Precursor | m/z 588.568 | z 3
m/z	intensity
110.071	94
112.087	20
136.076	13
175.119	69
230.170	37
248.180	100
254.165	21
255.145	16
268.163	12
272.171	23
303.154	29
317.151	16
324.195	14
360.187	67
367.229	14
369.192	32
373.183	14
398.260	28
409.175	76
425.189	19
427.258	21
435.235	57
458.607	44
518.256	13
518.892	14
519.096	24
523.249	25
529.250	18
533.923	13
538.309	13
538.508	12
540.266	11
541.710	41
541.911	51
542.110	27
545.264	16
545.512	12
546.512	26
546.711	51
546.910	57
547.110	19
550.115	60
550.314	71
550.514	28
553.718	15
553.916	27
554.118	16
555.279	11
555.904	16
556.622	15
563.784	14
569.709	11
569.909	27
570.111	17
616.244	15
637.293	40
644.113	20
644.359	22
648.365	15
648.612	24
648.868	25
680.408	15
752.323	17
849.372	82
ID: [+229.1629]-S[+79.9663]VHS[+79.9663]DPDSDYPR [firm, 99%]
Intensity explained: 35%; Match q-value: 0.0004; Stretches of unproven order: S1-H3, S4-D5, S8-D9
Ions assigned:
mz,ion
110.071,H immonium
112.087,R-NH3 immonium
136.076,Y immonium
175.119,y1
230.170,intact tag
255.145,y2-NH3
268.163,b3-H3PO4(2+)
272.171,y2
317.151,b3(2+)
398.260,b2-H3PO4
409.175,b5-H3PO4(2+)
425.189,y7(2+)
435.235,y3
555.904,p-H3PO4(3+)
616.244,b9-H3PO4(2+)
637.293,y5
752.323,y6
849.372,y7

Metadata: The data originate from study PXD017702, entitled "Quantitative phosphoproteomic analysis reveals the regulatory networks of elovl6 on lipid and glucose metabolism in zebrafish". Sample organism: Danio rerio. Recorded for this sample: material: liver; extract: IMAC phosphopeptide enrichment; tmt mix: wild type and elovl6 knockout livers. Digest: trypsin. Setup: Q Exactive Plus, HCD.